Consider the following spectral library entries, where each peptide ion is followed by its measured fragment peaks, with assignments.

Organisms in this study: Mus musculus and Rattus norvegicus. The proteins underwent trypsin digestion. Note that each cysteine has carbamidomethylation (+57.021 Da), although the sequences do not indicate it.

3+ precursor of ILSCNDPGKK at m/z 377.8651
105.066: 27, 110.072: 20, 121.913: 7, 122.718: 7, 129.102: 49 (y1-H2O), 130.086: 13 (y1-NH3), 136.076: 25, 141.103: 7
142.788: 7, 147.113: 15 (y1), 154.087: 8, 155.082: 8, 173.129: 7, 175.119: 20, 186.124: 9, 197.129: 8
199.181: 31 (a2), 201.122: 9, 210.025: 9, 211.935: 12, 213.032: 10, 215.145: 12 (y4^2+), 227.173: 9 (b2), 248.070: 16
262.148: 9, 275.206: 9 (y2), 275.943: 9, 283.177: 28 (internal PGK), 290.418: 8, 293.953: 22, 369.186: 7, 390.110: 11 (internal CND)
429.282: 100 (y4), 453.211: 13 (y8^2+), 477.139: 9 (internal SCND), 658.353: 19 (y6), 818.373: 12 (y7), 905.405: 12 (y8), 1029.929: 8, 1112.480: 7
Probability: 99%

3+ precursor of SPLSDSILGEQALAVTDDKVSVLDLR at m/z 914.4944
157.097: 45 (a2), 183.149: 11, 185.092: 38 (b2), 280.165: 17 (b3-H2O), 288.203: 100 (y2), 298.176: 31 (b3), 315.129: 12 (internal GEQ), 385.210: 10 (b4)
386.164: 14 (internal GEQA), 413.201: 22 (internal PLSD), 482.223: 13 (b5-H2O), 499.252: 10, 500.238: 23 (b5), 569.250: 14 (b6-H2O), 570.283: 10, 587.265: 12 (b6)
600.299: 10, 672.356: 10, 682.338: 17 (b7-H2O), 702.418: 26 (y6), 801.484: 20 (y7), 813.433: 10 (b8), 847.940: 11, 848.438: 17
929.586: 14 (y8), 941.476: 15, 941.977: 20, 965.016: 28 (y18^2+), 998.017: 11, 998.514: 20, 1021.558: 21 (y19^2+), 1022.059: 38 (y19^2+ iso1)
1044.599: 17 (y9), 1121.618: 10 (y21^2+), 1159.614: 14 (y10), 1223.157: 16, 1223.640: 11, 1260.682: 39 (y11), 1359.743: 25 (y12), 1430.782: 28 (y13)
Probability: 99%